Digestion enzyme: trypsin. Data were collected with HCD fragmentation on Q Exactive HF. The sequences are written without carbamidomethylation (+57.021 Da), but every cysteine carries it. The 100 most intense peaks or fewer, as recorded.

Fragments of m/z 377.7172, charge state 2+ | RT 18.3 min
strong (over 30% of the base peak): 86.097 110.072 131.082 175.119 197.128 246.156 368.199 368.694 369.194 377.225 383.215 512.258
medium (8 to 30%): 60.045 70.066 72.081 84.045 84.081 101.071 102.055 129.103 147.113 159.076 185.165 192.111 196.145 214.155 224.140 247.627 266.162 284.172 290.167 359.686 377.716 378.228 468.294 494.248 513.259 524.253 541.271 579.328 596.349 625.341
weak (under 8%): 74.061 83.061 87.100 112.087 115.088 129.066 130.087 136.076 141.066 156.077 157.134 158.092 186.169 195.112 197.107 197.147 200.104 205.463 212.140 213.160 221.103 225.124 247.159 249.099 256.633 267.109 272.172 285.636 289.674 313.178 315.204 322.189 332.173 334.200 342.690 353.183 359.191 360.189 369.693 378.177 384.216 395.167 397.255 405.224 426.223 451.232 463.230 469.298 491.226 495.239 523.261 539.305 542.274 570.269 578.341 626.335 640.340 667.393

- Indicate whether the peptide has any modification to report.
  Nope.

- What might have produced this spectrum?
  SAQAIHK
Posterior probability: 99%

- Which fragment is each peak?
  60.045 -> a1, 84.045 -> imm Q-NH3, 84.081 -> imm K-NH3, 86.097 -> imm L/I, 87.100 -> imm L/I M+1, 101.071 -> imm Q, 110.072 -> imm H, 129.103 -> y1-H2O, 130.087 -> y1-NH3, 131.082 -> a2, 141.066 -> b2-H2O, 147.113 -> y1, 159.076 -> b2, 266.162 -> y2-H2O, 284.172 -> y2, 290.167 -> y5-NH3(2+), 322.189 -> internal AIH, 334.200 -> y6(2+), 377.716 -> p(2+), 397.255 -> y3, 468.294 -> y4, 469.298 -> y4 M+1, 579.328 -> y5-NH3, 596.349 -> y5, 667.393 -> y6

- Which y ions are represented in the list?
  y1, y2, y3, y4, y5 and y6.